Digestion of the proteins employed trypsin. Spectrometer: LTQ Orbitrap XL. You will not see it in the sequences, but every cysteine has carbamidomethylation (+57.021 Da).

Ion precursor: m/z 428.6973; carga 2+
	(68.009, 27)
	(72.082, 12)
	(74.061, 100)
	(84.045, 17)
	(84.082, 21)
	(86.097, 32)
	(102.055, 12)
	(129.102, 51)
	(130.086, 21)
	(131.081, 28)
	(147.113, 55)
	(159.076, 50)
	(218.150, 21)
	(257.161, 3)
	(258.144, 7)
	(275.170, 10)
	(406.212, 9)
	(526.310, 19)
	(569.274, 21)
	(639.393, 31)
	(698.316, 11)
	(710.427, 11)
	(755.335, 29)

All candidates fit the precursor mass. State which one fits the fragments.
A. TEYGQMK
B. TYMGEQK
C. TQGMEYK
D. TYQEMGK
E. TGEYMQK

E, sequence TGEYMQK. Matches among the b and y ions: 3 for A, 3 for B, 2 for C, 2 for D and 7 for E.

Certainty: 0.99
What each peak is:
ion	m/z
a1	74.061
imm. E-18	84.045
imm. K-17	84.082
imm. E	102.055
y1-18	129.102
y1-17	130.086
a2	131.081
y1	147.113
b2	159.076
y2-18	257.161
y2-17	258.144
y2	275.170
y3	406.212
y4	569.274
y5	698.316
y6	755.335